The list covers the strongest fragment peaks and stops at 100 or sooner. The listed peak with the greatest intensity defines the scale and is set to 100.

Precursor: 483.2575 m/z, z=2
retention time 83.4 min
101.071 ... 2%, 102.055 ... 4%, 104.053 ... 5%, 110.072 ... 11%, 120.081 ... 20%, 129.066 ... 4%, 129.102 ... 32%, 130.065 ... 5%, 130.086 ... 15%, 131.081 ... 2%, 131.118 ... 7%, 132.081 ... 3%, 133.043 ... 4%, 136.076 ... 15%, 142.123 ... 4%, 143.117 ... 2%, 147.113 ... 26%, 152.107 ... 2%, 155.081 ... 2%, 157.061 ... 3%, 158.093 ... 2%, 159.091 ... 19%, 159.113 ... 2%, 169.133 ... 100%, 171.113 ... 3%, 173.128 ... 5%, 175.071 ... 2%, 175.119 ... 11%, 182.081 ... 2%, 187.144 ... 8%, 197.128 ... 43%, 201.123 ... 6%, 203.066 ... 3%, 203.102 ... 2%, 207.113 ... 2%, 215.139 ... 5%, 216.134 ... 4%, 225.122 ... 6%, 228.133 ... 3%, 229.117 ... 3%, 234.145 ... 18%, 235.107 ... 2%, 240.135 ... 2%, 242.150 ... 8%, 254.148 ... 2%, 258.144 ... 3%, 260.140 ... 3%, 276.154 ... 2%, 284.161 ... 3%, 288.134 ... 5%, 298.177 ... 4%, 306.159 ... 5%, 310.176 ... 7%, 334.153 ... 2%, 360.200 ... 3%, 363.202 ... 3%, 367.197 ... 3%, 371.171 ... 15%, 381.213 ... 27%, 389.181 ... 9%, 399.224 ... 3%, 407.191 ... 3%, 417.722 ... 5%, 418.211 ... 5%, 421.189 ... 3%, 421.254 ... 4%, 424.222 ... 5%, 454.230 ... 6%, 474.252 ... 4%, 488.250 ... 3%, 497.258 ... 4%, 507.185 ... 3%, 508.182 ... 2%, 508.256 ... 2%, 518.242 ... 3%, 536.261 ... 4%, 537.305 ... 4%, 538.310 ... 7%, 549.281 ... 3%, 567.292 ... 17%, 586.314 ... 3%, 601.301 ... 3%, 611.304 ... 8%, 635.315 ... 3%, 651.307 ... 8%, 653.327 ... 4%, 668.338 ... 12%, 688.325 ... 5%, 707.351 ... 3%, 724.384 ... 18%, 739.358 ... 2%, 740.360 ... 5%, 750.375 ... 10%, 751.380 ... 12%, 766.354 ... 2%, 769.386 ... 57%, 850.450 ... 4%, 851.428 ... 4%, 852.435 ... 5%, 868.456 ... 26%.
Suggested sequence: PVTTWFSK (prob. 99%)
Molecular formula: C47H68N10O12 | Intensity explained: 64% | Cleavages seen: 7 of 7 | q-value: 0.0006 | Protein match: Ryanodine receptor 1 (Ryr1, E9PZQ0) | Organism: Mus musculus | Precursor neutral mass: 964.500 Da | Order taken from the database: none
Peak annotations: [(120.08, "imm(F)"), (129.10, "y1-H2O+"), (130.09, "y1-NH3+"), (147.11, "y1+"), (159.09, "imm(W)"), (169.13, "a2+"), (173.13, "internal VT-CO"), (197.13, "b2+"), (201.12, "internal VT"), (203.10, "internal TT"), (207.11, "internal FS-CO"), (216.13, "y2-H2O+"), (234.15, "y2+"), (235.11, "internal FS"), (260.14, "internal TW-CO"), (288.13, "internal TW"), (298.18, "b3+"), (306.16, "internal WF-CO"), (334.15, "internal WF"), (363.20, "y3-H2O+"), (371.17, "internal TTW-H2O"), (381.21, "y3+"), (389.18, "internal TTW"), (399.22, "b4+"), (421.19, "internal WFS"), (474.25, "parent-H2O++"), (488.25, "internal VTTW"), (549.28, "y4-H2O+"), (567.29, "y4+"), (651.31, "y5-NH3+"), (668.34, "y5+"), (751.38, "y6-H2O+"), (769.39, "y6+"), (850.45, "y7-H2O+"), (851.43, "y7-NH3+"), (868.46, "y7+")]

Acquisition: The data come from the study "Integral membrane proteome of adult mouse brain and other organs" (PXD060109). The sample under study is from Mus musculus. Recorded for this sample: genotype: wild type; material: skeletal muscle; extract: integral membrane fraction (carbonate-extracted); time: adult. The digesting enzyme was trypsin.